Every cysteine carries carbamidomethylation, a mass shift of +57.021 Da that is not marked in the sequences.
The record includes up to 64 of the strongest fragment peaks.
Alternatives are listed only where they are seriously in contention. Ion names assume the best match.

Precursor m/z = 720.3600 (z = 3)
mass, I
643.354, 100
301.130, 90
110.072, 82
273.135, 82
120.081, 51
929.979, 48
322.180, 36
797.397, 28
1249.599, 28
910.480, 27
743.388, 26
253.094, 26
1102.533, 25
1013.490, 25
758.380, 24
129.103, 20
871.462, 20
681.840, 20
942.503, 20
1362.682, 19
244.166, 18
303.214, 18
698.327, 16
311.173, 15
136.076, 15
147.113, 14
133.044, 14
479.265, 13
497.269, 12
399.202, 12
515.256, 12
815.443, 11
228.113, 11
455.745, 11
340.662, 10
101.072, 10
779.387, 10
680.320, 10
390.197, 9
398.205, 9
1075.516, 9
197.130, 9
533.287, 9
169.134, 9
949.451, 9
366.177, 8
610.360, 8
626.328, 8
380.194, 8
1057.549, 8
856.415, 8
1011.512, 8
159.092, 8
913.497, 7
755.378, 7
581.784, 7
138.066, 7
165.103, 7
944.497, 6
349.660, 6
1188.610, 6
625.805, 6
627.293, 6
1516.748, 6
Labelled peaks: 147.11 y1 +K, 303.21 y2 +R, 643.35 y5 +PQD, 322.18 y5²⁺, 758.38 y6 +D, 871.46 y7 +L, 942.50 y8 +A, 1102.53 y9 +C, 1249.60 y10 +F, 1362.68 y11 +I, 929.98 y16²⁺, 1011.51 y17²⁺ +Y, 301.13 b2 +HY, 698.33 b6, 797.40 b7 +V, 399.20 b7²⁺, 910.48 b8 +I, 455.75 b8²⁺, 1057.55 b9 +F, 129.10 y1-H2O, 626.33 y5-NH3, 680.32 b6-H2O, 340.66 b6-H2O²⁺, 779.39 b7-H2O, 390.20 b7-H2O²⁺, 273.14 a2, 169.13 PV-CO internal, 197.13 PV internal, 311.17 PVN internal, 398.21 PVNS internal, 497.27 PVNSV internal, 610.36 PVNSVI internal, 101.07 Imm-Q, 110.07 Imm-H, 120.08 Imm-F, 133.04 Imm-C(cam), 136.08 Imm-Y
Potential peptides:
#1 HYPVNSVIFCALDPQDRK: 99%
Elemental formula: C96H147N27O28S | Calculated monoisotopic mass: 2158.0630 Da | Mass error: -2.2 ppm | Explained intensity: 76% | Cleavages seen: 12 of 17 | Residues whose order the peaks leave open: P3-S6, P14-D16

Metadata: Source organism: Homo sapiens. Recorded for this sample: material: cells; extract: HLA class I bound peptides (immunoprecipitation); fraction: SCX fraction 3. The fragments were produced by HCD.